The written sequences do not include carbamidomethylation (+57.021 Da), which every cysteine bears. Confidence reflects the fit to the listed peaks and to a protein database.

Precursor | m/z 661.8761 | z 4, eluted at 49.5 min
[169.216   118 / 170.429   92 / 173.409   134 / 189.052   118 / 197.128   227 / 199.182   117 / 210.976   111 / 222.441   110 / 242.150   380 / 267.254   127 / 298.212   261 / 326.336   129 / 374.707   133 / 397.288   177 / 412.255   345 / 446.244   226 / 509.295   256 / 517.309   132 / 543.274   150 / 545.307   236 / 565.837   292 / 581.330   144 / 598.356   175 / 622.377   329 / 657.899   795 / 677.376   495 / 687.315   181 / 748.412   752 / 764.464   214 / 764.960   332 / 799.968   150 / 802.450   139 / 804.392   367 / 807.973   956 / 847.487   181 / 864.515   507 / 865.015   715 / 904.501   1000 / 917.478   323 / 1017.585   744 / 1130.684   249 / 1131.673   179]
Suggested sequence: AAVFGVSDGLLSNVALILGVAGAHPAPK (0.99)
Molecular formula: C121H198N32O34
Calculated monoisotopic mass: 2643.4748 Da
Precursor error: +0.2 ppm
Source protein: VIT family protein (FEAC_13680, A0A0D8FUT4)
Organism: Ferrimicrobium acidiphilum
Order not fixed by the main ion series: A1-V3, F4-G5, S7-G9, N13-V14, G22-H24, P25-K28
Labelled peaks: y4 at 412.26 | y7 at 677.38 | y8 at 748.41 | y8 2+ at 374.71 | y9 at 847.49 | y10 at 904.50 | y11 at 1017.59 | y11 2+ at 509.30 | y12 at 1130.68 | y12 2+ at 565.84 | y13 2+ at 622.38 | y14 2+ at 657.90 | y16 2+ at 764.46 | y17 2+ at 807.97 | y18 2+ at 864.52 | b3 at 242.15 | b5 at 446.24 | b6 at 545.31 | b9 at 804.39 | b10 at 917.48 | internal-ALI at 298.21 | y16 2+ iso1 at 764.96 | y18 2+ iso1 at 865.02

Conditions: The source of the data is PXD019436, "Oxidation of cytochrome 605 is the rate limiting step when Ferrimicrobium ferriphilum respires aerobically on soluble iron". Source organism: Ferrimicrobium acidiphilum DSM 19497. Enzyme used for proteolysis: trypsin. Instrument and fragmentation method: Orbitrap Fusion, HCD.